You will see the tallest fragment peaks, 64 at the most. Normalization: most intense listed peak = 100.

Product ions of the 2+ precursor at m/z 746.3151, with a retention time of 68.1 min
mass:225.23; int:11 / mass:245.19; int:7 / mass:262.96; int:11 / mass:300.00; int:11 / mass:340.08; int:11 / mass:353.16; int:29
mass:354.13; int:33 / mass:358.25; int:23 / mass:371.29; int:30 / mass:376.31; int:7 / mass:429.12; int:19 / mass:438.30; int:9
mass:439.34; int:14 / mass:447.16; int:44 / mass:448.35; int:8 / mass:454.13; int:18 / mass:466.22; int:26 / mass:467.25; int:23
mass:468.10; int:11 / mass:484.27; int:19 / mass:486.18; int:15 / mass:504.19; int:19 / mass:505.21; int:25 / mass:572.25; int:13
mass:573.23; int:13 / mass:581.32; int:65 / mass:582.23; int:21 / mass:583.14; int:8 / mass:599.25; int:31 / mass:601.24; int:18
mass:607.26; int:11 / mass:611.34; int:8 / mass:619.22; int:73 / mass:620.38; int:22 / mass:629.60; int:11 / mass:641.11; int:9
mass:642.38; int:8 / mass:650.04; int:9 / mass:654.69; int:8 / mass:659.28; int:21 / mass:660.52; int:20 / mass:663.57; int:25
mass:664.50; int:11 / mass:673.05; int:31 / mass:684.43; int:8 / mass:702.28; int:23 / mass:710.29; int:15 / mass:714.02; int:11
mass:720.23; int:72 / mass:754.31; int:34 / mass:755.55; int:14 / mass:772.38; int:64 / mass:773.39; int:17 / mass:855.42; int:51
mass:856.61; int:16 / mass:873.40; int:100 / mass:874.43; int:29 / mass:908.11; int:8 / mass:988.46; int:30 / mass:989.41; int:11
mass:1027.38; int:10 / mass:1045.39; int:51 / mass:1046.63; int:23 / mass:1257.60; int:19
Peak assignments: 447.16: y4+, 504.19: y5+, 619.22: y6+, 720.23: y7+, 572.25: b5+, 659.28: b6+, 772.38: b7+, 873.40: b8+, 988.46: b9+, 1045.39: b10+, 1257.60: b12+, 673.05: b13++, 429.12: y4-H2O+, 486.18: y5-H2O+, 601.24: y6-H2O+, 702.28: y7-H2O+, 754.31: b7-H2O+, 855.42: b8-H2O+, 1027.38: b10-H2O+, 448.35: y4+ isotope, 620.38: y6+ isotope, 773.39: b7+ isotope, 856.61: b8-H2O+ isotope, 874.43: b8+ isotope, 989.41: b9+ isotope
Call: TAFDHSITN(+0.98)GPDSE 0.99
Mods: deamidation on N9; Precursor mass error: -0.3 ppm; Backbone bonds with an ion: 8 of 13; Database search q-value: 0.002; Neutral mass: 1490.616 Da

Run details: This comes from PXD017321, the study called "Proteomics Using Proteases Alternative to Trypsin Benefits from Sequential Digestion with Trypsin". The analysed material came from Schizosaccharomyces pombe OY26. The mass spectrometer used was LTQ Orbitrap Elite, with CID as the fragmentation method. Fragment tolerance: 0.5 m/z.